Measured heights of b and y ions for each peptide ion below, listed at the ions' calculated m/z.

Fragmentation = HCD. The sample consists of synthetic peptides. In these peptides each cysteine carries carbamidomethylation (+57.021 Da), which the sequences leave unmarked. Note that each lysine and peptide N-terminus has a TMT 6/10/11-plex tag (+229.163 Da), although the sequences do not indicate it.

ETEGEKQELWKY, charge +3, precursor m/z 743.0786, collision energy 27
359.213	13	b1
539.339	33	y2
566.816	13	b6 2+
589.303	27	b3
630.845	23	b7 2+
695.367	100	b8 2+
725.418	50	y3
726.934	60	y7 2+
751.909	50	b9 2+
775.367	30	b5
819.966	53	y9 2+
838.502	53	y4
844.948	37	b10 2+
884.488	13	y10 2+
935.012	47	y11 2+
967.545	20	y5
1095.604	20	y6

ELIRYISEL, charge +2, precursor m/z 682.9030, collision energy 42
132.102	17	y1
261.145	3	y2
348.177	7	y3
359.213	71	b1
371.245	78	b4 2+
452.776	17	b5 2+
472.297	100	b2
509.318	10	b6 2+
552.834	10	b7 2+
585.381	51	b3
617.356	20	b8 2+
741.482	3	b4
780.425	12	y6
893.509	17	y7
904.545	3	b5
1006.593	22	y8

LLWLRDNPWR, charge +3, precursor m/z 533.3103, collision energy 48
175.119	78	y1
229.629	2	y3 2+
343.254	100	b1
361.198	10	y2
422.215	6	y6 2+
456.338	86	b2
458.251	26	y3
478.757	1	y7 2+
513.819	25	b6 2+
570.840	14	b7 2+
572.294	40	y4
619.366	1	b8 2+
642.418	28	b3
687.321	9	y5
755.502	6	b4

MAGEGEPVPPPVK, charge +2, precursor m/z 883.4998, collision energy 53
361.211	100	b1
376.276	72	y1
432.248	52	b2
475.344	16	y2
489.269	43	b3
572.397	57	y3
618.312	50	b4
669.450	36	y4
675.333	43	b5
766.502	3	y5
804.376	33	b6
901.429	6	b7

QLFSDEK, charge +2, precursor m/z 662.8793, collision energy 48
358.229	100	b1
376.276	22	y1
471.313	26	b2
505.318	24	y2
618.381	8	b3
620.345	4	y3
705.413	2	b4
707.377	6	y4
820.440	8	b5
854.446	4	y5
949.483	1	b6
967.530	3	y6

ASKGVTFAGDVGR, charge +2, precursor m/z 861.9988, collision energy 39
175.119	25	y1
232.140	6	y2
301.207	10	b1
331.209	100	y3
388.239	4	b2
446.236	3	y4
501.821	5	b6 2+
503.257	3	y5
574.294	3	y6
575.355	4	b7 2+
610.874	6	b8 2+
639.385	3	b9 2+
668.383	2	y11 2+
696.898	40	b10 2+
711.899	6	y12 2+
721.363	5	y7
745.497	6	b3
746.432	4	b11 2+
774.943	4	b12 2+
802.519	6	b4
822.410	5	y8
901.587	6	b5
921.479	3	y9
978.500	8	y10
1002.635	4	b6
1149.703	3	b7
1392.789	14	b10
1422.790	2	y12
1548.879	3	b12

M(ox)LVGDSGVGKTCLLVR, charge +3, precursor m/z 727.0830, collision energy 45
175.119	100	y1
274.187	11	y2
377.206	19	b1
387.271	11	y3
490.290	8	b2
500.355	10	y4
559.849	2	y7 2+
588.360	10	y8 2+
589.358	7	b3
637.894	3	y9 2+
646.380	3	b4
660.386	18	y5
666.405	13	y10 2+
709.921	37	y11 2+
761.434	23	y6
767.435	5	y12 2+
795.945	10	y13 2+
845.480	8	y14 2+
848.439	3	b6
902.022	7	y15 2+
905.460	5	b7
1118.692	4	y7
1175.713	16	y8
1274.782	2	y9
1331.803	5	y10
1418.808	10	b10
1533.862	6	y12
1590.884	12	y13

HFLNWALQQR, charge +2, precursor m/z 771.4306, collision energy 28
175.119	53	y1
303.178	15	y2
367.229	100	b1
499.774	30	b6 2+
514.298	44	b2
544.320	17	y4
627.382	34	b3
741.424	35	b4
801.437	20	y6
915.480	36	y7
927.504	16	b5
998.541	26	b6
1028.564	59	y8
1111.625	17	b7
1175.632	100	y9
1367.742	16	b9

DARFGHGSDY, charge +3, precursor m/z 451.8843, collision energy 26
182.081	16	y1
297.108	7	y2
345.197	27	b1
388.716	2	b5 2+
457.246	16	b6 2+
485.756	11	b7 2+
505.228	17	y9 2+
529.272	19	b8 2+
586.786	100	b9 2+

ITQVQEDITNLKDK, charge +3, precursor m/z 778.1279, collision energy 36
343.254	70	b1
376.276	100	y1
424.784	10	y3 2+
444.302	27	b2
481.326	18	y4 2+
491.303	28	y2
538.347	20	y5 2+
572.361	50	b3
588.871	24	y6 2+
645.413	73	y7 2+
671.429	40	b4
702.927	15	y8 2+
767.448	11	y9 2+
799.488	18	b5
831.477	20	y10 2+
848.561	19	y3
881.012	17	y11 2+
921.540	11	b12 2+
928.530	12	b6
945.041	8	y12 2+
961.645	8	y4
979.054	34	b13 2+
995.565	37	y13 2+
1043.557	47	b7
1075.688	11	y5
1156.641	8	b8
1176.735	15	y6
1257.689	4	b9
1289.819	4	y7
1371.732	4	b10
1404.846	5	y8
1484.816	2	b11
1533.889	4	y9
1661.947	3	y10
1761.016	2	y11

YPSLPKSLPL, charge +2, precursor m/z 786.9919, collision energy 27
229.155	8	y2
393.234	55	b1
572.860	5	b6 2+
577.318	2	b3
590.879	8	y9 2+
616.376	10	b7 2+
672.918	100	b8 2+
690.402	9	b4
721.445	4	b9 2+
883.581	10	y6
1180.750	31	y9
1344.829	4	b8

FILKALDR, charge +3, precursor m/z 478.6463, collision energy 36
175.119	100	y1
290.146	3	y2
377.239	14	b1
403.230	2	y3
416.266	3	y5 2+
472.808	7	y6 2+
474.267	5	y4
480.836	29	b4 2+
490.323	12	b2
516.354	31	b5 2+
529.350	13	y7 2+
572.897	12	b6 2+
603.407	13	b3
630.410	67	b7 2+
831.525	2	y5
944.609	2	y6
1057.693	1	y7

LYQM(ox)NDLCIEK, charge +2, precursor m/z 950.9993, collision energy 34
343.254	100	b1
376.276	86	y1
505.318	51	y2
506.318	62	b2
618.402	27	y3
634.376	46	b3
778.433	38	y4
781.412	4	b4
891.517	55	y5
895.455	3	b5
1006.544	9	y6
1010.481	12	b6
1120.587	13	y7
1123.566	5	b7
1267.622	2	y8
1283.596	4	b8
1396.680	3	b9
1525.723	2	b10
1558.744	2	y10